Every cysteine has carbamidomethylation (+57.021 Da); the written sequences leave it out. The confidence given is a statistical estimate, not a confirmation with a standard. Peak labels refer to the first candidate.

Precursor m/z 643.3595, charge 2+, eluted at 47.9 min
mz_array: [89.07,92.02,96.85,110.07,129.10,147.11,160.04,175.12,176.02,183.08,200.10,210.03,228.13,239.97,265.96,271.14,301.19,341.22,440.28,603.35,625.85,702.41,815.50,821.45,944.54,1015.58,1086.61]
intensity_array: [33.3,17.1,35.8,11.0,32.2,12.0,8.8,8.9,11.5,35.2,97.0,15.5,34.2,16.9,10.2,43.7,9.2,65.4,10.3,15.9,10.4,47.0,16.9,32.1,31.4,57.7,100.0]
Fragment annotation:
  147.11 y1
  603.35 y5
  702.41 y6
  815.50 y7
  944.54 y8
  1015.58 y9
  1086.61 y10
  200.10 b2
  271.14 b3
  129.10 y1-H2O
  183.08 b2-NH3
Match: AQAAEIVEQAKK
ID confidence: 0.99
PTMs: none | Formula: C55H96N16O19 | Calculated monoisotopic mass: 1284.7038 Da | Matched intensity: 60% | Bond coverage: 7 of 11 | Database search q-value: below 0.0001 | Species: Pseudomonas aeruginosa | Residues the ladder does not order: A1-Q2, E8-K11

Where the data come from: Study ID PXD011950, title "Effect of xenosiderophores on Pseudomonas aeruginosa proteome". Sample origin: Pseudomonas aeruginosa PAO1. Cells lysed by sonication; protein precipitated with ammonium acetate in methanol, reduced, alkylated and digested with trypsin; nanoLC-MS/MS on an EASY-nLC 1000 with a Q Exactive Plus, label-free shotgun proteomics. Sample details: strain: PAO1; material: cell lysate; medium: iron-starvation medium. Digestion enzyme: trypsin.